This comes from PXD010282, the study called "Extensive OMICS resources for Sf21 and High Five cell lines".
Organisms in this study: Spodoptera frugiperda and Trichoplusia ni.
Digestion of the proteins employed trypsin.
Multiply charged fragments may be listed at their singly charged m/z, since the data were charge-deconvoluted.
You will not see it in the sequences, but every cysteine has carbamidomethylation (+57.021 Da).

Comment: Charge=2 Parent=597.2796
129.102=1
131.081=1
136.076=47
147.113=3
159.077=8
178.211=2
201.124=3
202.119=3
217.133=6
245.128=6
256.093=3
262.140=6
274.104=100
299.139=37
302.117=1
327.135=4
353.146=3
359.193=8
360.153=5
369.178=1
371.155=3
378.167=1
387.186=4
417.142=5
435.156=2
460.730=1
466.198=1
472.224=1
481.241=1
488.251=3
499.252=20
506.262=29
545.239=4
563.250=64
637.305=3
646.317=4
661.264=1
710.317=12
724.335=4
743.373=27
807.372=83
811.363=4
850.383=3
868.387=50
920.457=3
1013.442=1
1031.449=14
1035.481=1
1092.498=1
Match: TGDLPFPGM[Oxidation]DK
Posterior probability: 0.99
Other contenders: none
Modified residues: oxidation on M9 | Molecular formula: C52H80N12O18S | Monoisotopic mass: 1192.5434 Da | Precursor mass error: +1.0 ppm | Cleavages seen: 9 of 10 | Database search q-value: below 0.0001 | Protein match: MD-2-related lipid-recognition protein-like (LOC113506254, A0A7E5WX73) | Protein's organism: Trichoplusia ni | Observed mass: 1192.545 Da
Marked peaks: 129.102 y1-H2O, 131.081 a2, 147.113 y1, 159.077 b2, 217.133 int PF-CO, 245.128 int PF, 256.093 b3-H2O, 262.140 y2, 274.104 b3, 302.117 int PGM[Oxidation], 359.193 a4, 369.178 b4-H2O, 387.186 b4, 417.142 int PGM[Oxidation]D, 460.730 y8²⁺, 466.198 y4, 499.252 y5-CH4SO, 545.239 y5-H2O, 563.250 y5, 646.317 y6-CH4SO, 661.264 int PFPGM[Oxidation]D, 710.317 y6, 743.373 y7-CH4SO, 807.372 y7, 920.457 y8, 1035.481 y9, 1092.498 y10